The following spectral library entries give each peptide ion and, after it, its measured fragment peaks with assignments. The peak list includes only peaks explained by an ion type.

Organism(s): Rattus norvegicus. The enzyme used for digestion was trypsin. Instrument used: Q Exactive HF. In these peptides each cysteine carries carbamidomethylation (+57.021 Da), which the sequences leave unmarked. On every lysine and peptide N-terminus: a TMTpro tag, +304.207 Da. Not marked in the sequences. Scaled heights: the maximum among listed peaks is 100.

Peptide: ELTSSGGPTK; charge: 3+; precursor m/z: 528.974
155.082 9 int GP
171.113 19 int PT-CO
199.108 8 int PT
267.682 10 y2-H2O(2+)
305.214 14 tag ion
344.719 9 y4-H2O(2+)
434.257 53 b1
451.320 91 y1
519.346 7 a2
534.357 10 y2-H2O
547.341 67 b2
552.368 94 y2
630.378 22 b3-H2O
648.388 53 b3
649.421 100 y3
706.442 10 y4
717.410 33 b4-H2O
735.421 24 b4
763.463 12 y5
794.458 7 a5
804.442 9 b5-H2O
822.453 14 b5
861.464 9 b6-H2O
879.474 24 b6
936.495 33 b7
Chance of being right: 99%

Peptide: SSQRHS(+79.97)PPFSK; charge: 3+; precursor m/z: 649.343
110.071 8 immonium H
305.214 7 tag ion
451.319 13 y1
538.351 7 y2
763.437 14 b4
782.471 13 y4
879.524 63 y5
969.517 100 b6-H3PO4
Chance of being right: 98%

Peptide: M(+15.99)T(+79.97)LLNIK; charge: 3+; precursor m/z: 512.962
200.139 12 int LN-CO
228.134 15 int LN
305.215 10 tag ion
451.320 100 y1
564.404 36 y2
661.421 26 y3-NH3
678.447 29 y3
746.347 9 b3
774.503 11 y4-NH3
791.532 8 y4
Chance of being right: 98%

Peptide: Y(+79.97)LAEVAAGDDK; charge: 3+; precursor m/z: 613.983
136.075 10 immonium Y
171.113 6 int VA
201.086 5 int AE
305.214 20 tag ion
451.319 33 y1
548.243 11 b1
566.345 16 y2
661.327 35 b2
681.372 7 y3
732.364 44 b3
738.394 38 y4
809.431 14 y5
833.410 11 a4
861.406 100 b4
880.468 6 y6
960.477 10 b5
1031.512 5 b6
Chance of being right: 99%

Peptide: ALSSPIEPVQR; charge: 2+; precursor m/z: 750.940
175.119 7 y1
286.151 3 y2-NH3
305.215 6 tag ion
348.257 3 a1
376.252 8 b1
482.272 5 y4-NH3
489.334 5 b2
499.299 18 y4
576.368 4 b3
645.390 3 b4-H2O
663.400 7 b4
838.477 8 y7
873.537 4 b6
925.509 4 y8
994.537 5 y9-H2O
1002.580 11 b7
1012.543 8 y9
1125.627 9 y10
1500.869 100 precursor
Chance of being right: 99%